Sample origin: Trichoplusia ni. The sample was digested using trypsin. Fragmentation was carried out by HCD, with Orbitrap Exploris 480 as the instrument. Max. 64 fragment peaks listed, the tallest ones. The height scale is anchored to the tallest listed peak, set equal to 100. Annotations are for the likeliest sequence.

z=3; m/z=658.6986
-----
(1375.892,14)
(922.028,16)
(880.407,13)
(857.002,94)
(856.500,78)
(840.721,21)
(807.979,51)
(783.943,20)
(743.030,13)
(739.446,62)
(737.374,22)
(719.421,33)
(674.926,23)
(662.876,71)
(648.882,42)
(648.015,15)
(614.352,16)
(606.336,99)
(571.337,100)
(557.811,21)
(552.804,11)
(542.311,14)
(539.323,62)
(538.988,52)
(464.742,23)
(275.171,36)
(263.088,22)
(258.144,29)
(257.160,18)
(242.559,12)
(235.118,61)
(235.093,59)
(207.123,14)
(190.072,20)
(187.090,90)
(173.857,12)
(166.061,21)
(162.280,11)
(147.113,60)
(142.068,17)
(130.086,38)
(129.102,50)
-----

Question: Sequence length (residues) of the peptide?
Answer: 17 residues.

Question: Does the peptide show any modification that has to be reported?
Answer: No, none.

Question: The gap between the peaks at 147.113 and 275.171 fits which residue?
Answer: The gap comes to 128.058. The residue that fits is glutamine (Q), residue mass 128.059.

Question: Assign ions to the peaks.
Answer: 147.11 is y1, 275.17 is y2, 674.93 is y12++, 739.45 is y13++, 807.98 is y14++, 538.99 is y14+++, 856.50 is y15++, 571.34 is y15+++, 922.03 is y16++, 263.09 is b2, 737.37 is b13++, 129.10 is y1-H2O, 130.09 is y1-NH3, 257.16 is y2-H2O, 258.14 is y2-NH3, 235.09 is a2, 539.32 is y14+++ isotope, 857.00 is y15++ isotope

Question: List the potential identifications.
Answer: MMPHELARHSLLGLLQK - 0.99